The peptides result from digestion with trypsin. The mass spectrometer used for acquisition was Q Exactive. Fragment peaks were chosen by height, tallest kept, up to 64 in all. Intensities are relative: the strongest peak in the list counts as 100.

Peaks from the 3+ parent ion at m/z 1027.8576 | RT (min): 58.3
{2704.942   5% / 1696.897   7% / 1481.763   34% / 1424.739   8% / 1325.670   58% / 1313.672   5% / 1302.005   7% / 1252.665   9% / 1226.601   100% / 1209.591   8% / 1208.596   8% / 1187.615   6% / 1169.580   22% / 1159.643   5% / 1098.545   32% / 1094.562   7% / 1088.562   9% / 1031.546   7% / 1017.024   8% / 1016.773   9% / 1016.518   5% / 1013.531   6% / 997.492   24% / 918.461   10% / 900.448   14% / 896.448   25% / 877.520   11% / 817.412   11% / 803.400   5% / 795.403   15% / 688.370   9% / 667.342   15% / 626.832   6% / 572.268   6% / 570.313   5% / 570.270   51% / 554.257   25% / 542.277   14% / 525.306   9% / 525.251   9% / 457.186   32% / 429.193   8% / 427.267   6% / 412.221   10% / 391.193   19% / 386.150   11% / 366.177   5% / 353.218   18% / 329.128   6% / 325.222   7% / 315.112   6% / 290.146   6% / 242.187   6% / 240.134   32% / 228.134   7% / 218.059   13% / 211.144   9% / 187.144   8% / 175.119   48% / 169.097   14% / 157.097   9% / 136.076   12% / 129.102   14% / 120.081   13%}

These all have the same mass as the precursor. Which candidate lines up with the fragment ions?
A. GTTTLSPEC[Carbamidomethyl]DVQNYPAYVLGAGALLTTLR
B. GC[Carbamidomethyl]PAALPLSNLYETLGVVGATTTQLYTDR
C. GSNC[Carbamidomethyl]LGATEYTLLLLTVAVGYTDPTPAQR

GC[Carbamidomethyl]PAALPLSNLYETLGVVGATTTQLYTDR, option B. Matched b and y ions stand at 1 for A, 20 for B and 1 for C.

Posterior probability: 99%
Marked peaks: 1226.601 y11, 1325.670 y12, 570.270 b6, 175.119 y1, 1481.763 y14, 1098.545 y9, 457.186 b5, 240.134 int. PAA, 554.257 y4, 896.448 y7, 997.492 y8, 1169.580 y10, 391.193 y3, 353.218 int. PAAL, 795.403 y6, 667.342 y5, 169.097 int. PA, 129.102 int. GV-CO, 542.277 a6, 218.059 b2, 136.076 imm(Y), 386.150 b4, 412.221 int. PLSN, 157.097 int. GV, 688.370 int. PLSNLY, 525.306 int. PLSNL, 211.144 int. LP, 429.193 a5, 1424.739 y13, 1209.591 y11-H2O isotope, 1208.596 y11-H2O, 1094.562 b11, 228.134 int. NL, 329.128 int. C[Carbamidomethyl]PA, 290.146 y2, 315.112 b3